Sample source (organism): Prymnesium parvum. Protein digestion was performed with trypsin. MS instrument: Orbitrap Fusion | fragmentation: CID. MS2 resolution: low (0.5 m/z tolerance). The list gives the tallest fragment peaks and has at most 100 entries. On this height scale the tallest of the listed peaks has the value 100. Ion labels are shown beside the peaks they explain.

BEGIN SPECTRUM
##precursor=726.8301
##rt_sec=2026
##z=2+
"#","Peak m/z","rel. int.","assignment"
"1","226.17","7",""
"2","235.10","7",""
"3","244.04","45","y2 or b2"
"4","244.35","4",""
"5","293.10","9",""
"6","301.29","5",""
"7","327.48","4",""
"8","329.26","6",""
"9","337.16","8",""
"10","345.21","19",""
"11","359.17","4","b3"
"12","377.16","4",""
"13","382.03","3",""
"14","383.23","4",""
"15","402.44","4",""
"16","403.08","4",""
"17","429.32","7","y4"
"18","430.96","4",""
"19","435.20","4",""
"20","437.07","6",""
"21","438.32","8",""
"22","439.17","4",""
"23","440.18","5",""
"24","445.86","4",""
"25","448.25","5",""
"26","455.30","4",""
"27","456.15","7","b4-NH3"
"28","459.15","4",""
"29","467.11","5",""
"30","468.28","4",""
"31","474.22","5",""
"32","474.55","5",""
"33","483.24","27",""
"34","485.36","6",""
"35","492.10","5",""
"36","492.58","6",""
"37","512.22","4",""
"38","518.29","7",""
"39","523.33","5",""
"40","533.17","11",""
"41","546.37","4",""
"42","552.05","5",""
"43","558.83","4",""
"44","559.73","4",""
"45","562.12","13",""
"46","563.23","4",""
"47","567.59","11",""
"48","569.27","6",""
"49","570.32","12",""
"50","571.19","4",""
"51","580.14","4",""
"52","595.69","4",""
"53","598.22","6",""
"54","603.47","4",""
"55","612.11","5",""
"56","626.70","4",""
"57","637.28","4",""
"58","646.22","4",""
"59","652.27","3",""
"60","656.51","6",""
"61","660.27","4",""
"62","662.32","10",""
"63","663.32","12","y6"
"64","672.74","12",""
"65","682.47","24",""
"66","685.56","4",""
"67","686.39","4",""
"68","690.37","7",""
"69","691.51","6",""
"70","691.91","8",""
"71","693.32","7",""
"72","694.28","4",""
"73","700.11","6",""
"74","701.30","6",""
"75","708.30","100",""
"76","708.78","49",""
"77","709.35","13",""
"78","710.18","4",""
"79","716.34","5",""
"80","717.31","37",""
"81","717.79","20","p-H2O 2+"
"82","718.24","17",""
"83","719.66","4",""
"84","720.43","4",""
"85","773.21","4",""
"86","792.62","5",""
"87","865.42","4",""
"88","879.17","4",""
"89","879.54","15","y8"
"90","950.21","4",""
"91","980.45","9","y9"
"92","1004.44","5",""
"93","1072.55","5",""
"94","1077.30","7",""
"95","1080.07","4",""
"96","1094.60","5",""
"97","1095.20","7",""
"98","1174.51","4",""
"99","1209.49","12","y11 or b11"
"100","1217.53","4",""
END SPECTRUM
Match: [+27.9949]-SKDNTSESFNAPK, 0.85 or something unlisted, 0.15
Mods: formylation on the N-terminus
Molecular formula: C60H93N17O25
Calculated mass: 1451.6529 Da
Mass error: -5.0 ppm
Share of listed intensity explained: 15%
Cleavages seen: 5 of 12
Organism: Prymnesium parvum